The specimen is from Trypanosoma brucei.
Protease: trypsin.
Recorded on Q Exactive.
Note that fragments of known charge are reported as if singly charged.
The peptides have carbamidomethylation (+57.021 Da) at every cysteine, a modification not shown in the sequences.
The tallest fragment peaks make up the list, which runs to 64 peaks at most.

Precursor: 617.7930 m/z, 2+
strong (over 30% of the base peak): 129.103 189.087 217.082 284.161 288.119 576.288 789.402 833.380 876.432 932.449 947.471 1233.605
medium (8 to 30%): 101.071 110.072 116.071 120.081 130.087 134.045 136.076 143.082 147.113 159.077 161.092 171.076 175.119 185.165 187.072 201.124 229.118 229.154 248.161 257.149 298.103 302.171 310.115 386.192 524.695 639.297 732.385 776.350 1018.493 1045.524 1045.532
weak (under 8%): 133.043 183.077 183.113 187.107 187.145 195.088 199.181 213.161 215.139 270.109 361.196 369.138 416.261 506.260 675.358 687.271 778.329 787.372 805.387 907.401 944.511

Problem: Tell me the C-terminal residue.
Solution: R = arginine.

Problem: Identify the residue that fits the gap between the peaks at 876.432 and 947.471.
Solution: The gap comes to 71.039. The residue that fits is alanine (A), residue mass 71.037.

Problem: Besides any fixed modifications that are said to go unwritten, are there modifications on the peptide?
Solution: No modification to report.

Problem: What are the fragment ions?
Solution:
175.119  y1
361.196  y2
576.288  y4
675.358  y5
732.385  y6
789.402  y7
876.432  y8
947.471  y9
217.082  b2
288.119  b3
270.109  b3-H2O
189.087  a2
101.071  imm Q

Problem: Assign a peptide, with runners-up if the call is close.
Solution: TDAASGGVSQWR
Confidence: 0.99

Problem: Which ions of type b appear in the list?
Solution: b2 and b3.

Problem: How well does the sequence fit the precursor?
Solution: Theory gives m/z 617.7942; the error is then -1.9 ppm.